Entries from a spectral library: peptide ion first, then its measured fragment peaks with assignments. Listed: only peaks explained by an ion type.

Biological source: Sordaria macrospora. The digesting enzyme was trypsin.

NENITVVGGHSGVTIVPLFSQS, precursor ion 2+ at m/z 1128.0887
- 1577.837(33) <b16>
- 1560.813(9) <b16-NH3>
- 1478.777(12) <b15>
- 1461.754(15) <b15-NH3>
- 1460.751(8) <b15-H2O>
- 1365.663(6) <b14>
- 1347.644(5) <b14-H2O>
- 1264.634(21) <b13>
- 1165.576(2) <b12>
- 1108.549(6) <b11>
- 1021.504(5) <b10>
- 777.412(17) <y7>
- 678.345(100) <y6>
- 671.333(3) <b6>
- 661.323(9) <y6-NH3>
- 660.330(7) <y6-H2O>
- 653.323(9) <b6-H2O>
- 573.305(21) <int PLFSQ>
- 554.250(2) <b5-H2O>
- 471.219(7) <b4>
- 468.208(11) <y4>
- 450.197(4) <y4-H2O>
- 445.244(12) <int PLFS>
- 363.165(2) <int FSQ>
- 358.212(22) <int PLF>
- 358.136(11) <b3>
- 345.155(4) <int FSQ-H2O>
- 321.140(6) <y3>
- 304.112(3) <y3-NH3>
- 244.093(12) <b2>
- 234.107(11) <y2>
- 217.081(4) <y2-NH3>
- 216.098(21) <a2>
- 211.144(33) <int PL>
- 183.149(16) <int PL-CO>
Conf.: 99%

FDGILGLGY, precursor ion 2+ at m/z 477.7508
- 603.310(6) <b6>
- 585.301(3) <b6-H2O>
- 575.317(9) <a6>
- 433.208(11) <b4>
- 409.212(2) <y4>
- 405.214(15) <a4>
- 399.222(3) <int DGIL>
- 391.196(9) <y4-H2O>
- 352.188(2) <y3>
- 341.217(5) <int GILG>
- 320.124(35) <b3>
- 286.139(15) <int DGI>
- 284.197(8) <int GIL>
- 263.103(15) <b2>
- 239.102(100) <y2>
- 235.108(7) <a2>
- 228.134(11) <int GLG>
- 221.092(2) <y2-H2O>
- 182.081(98) <y1>
- 171.112(19) <int GI>
- 143.118(23) <int GI-CO>
- 136.075(52) <Y immonium>
- 120.081(24) <F immonium>
- 86.097(59) <L/I immonium>
Conf.: 99%